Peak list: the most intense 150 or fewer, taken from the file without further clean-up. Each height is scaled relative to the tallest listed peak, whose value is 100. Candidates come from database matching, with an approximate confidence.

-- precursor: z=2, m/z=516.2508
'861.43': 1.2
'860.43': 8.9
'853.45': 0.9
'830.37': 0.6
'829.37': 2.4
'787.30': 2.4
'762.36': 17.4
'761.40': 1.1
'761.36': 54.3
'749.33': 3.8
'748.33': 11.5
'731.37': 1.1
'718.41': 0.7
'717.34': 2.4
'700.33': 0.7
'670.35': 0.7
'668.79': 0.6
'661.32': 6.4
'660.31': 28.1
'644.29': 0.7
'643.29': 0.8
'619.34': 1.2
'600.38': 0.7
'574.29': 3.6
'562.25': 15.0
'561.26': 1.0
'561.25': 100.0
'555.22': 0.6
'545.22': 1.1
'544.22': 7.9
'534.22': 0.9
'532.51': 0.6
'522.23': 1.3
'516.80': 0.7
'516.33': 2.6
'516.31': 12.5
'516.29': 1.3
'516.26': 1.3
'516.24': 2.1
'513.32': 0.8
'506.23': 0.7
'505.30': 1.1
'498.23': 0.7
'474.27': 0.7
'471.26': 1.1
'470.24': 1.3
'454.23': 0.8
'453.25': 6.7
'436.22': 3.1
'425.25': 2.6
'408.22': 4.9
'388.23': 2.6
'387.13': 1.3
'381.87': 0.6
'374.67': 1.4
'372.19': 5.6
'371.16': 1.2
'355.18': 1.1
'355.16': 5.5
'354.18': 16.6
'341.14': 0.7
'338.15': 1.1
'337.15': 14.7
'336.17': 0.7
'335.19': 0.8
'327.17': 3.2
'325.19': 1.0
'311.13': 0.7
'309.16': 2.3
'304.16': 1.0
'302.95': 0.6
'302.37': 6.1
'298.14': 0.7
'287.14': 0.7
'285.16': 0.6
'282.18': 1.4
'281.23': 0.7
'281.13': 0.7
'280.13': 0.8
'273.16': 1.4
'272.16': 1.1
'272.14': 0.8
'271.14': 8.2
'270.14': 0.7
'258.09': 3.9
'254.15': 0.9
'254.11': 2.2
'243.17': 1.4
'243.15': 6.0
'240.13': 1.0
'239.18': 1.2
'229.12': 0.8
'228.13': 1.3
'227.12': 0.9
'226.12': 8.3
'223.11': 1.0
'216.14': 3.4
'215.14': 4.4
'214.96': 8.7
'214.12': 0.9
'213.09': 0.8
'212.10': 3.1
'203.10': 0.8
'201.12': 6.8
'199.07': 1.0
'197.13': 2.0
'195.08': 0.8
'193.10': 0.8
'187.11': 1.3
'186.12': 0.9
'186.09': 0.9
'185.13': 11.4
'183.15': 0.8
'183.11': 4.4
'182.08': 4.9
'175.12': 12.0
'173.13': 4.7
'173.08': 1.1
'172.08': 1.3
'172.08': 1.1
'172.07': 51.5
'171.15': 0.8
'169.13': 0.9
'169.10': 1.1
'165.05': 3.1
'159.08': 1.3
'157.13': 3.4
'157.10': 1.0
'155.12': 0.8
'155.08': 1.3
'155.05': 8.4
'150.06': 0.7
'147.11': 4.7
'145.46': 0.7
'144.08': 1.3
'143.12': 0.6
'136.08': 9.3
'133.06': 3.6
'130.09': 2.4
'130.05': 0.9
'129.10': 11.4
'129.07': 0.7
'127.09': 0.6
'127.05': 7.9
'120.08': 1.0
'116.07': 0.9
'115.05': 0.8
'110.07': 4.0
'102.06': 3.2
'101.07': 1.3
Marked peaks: y1 at 175.12, y2 at 304.16, y4 at 561.25, y4++ at 281.13, y5 at 660.31, y6 at 761.36, y7 at 860.43, b2 at 172.07, b3 at 271.14, b4 at 372.19, b5 at 471.26, y2-NH3 at 287.14, y4-NH3 at 544.22, y5-NH3 at 643.29, b2-NH3 at 155.05, b3-NH3 at 254.11, b4-H2O at 354.18, b4-NH3 at 355.16, b5-H2O at 453.25, b5-NH3 at 454.23, a2 at 144.08, a3 at 243.15, int VP-CO at 169.13, int VT-CO at 173.13, int VT-H2O at 183.11, int NV-CO at 186.12, int VP at 197.13, int VT at 201.12, int NV at 214.12, int PC[Carbamidomethyl] at 258.09, int PC[Carbamidomethyl]E at 387.13, Imm-E at 102.06, b2 isotope at 173.08, b3 isotope at 272.14, b4-H2O isotope at 355.18, y4-NH3 isotope at 545.22, y4 isotope at 562.25, y5-NH3 isotope at 644.29, y5 isotope at 661.32, y6 isotope at 762.36, y7 isotope at 861.43
Proposed peptide: GNVTVPC[Carbamidomethyl]ER, probability 99%
Modifications: carbamidomethylation on C7
Calculated mass: 1030.4866 Da
Error: +0.5 ppm
Explained intensity: 62%
Bond coverage: 6 of 8
Stretches of unproven order: G1-N2, P6-C7

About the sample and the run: The sample was prepared from Legionella pneumophila. Protease used: trypsin. Mass spectrometer Q Exactive, fragmentation HCD.